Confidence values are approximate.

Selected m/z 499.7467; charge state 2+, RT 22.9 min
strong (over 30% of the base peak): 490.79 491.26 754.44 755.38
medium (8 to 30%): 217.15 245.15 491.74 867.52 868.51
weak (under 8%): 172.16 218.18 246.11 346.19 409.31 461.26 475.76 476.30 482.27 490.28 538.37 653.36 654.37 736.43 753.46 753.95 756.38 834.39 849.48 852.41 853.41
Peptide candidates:
#1 MLTDEYVK | confident
Modified residues: none; Elemental formula: C44H71N9O15S; Explained intensity: 78%; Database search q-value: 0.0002; Protein match: Glutamate dehydrogenase (Blon_0011, B7GSG9); Residues: 1-8; Protein's organism: Bifidobacterium longum
Peak annotations:
217.15 → a2
245.15 → b2
346.19 → b3
409.31 → y3
461.26 → b4
490.79 → parent-18^2+
538.37 → y4
653.36 → y5
654.37 → y5 iso1
736.43 → y6-18
754.44 → y6
755.38 → y6 iso1
834.39 → b7-18
849.48 → y7-18
852.41 → b7
853.41 → b7 iso1
867.52 → y7
868.51 → y7 iso1

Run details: The study's record names Bifidobacterium longum subsp. infantis and Bifidobacterium longum subsp. infantis ATCC 15697 = JCM 1222 = DSM 20088. Experimental condition: strain: ATCC 15697 (UMA 272); material: cells; medium: modified MRS with L-cysteine 0.03% only; time: mid-exponential phase. Proteins were digested with trypsin. Which instrument? Orbitrap Fusion. Fragment m/z values are accurate only to about 0.5.